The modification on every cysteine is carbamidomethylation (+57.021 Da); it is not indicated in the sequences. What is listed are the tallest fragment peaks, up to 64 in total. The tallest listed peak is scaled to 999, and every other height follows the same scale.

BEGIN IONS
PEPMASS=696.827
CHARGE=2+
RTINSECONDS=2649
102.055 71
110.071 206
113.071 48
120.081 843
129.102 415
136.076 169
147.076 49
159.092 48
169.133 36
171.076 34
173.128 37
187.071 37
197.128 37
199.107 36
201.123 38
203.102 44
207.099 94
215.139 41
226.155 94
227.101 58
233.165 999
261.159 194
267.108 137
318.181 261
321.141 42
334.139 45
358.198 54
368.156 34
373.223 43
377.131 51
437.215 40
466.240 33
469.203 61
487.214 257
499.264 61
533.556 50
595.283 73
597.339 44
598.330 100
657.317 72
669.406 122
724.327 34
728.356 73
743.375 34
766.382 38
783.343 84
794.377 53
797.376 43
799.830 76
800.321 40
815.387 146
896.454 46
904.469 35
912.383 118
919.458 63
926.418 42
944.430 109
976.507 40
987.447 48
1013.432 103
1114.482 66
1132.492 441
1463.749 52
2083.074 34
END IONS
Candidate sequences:
  FIGMESAGIHETT	99%
Modified residues: none | Calculated monoisotopic mass: 1391.6391 Da | Intensity explained: 59% | Observed mass: 1391.639 Da | Order not fixed by the main ion series: F1-I2, G8-I9, H10-T13
Matched peaks:
y1-18: 102.06
imm. H: 110.07
imm. F: 120.08
y2-18: 203.10
a2: 233.17
b2: 261.16
HE internal: 267.11
b3: 318.18
HET internal: 368.16
GIHE internal: 437.22
y4-18: 469.20
y4: 487.21
y6: 657.32
y7: 728.36
y8-18: 797.38
y8: 815.39
y9-18: 926.42
y9: 944.43
y11-18: 1114.48
y11: 1132.49

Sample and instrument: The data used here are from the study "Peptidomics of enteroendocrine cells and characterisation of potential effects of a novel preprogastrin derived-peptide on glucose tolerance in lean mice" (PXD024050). Organism(s): Mus musculus. Digestion: none; peptides measured without protease treatment. Instrument of acquisition: Q Exactive.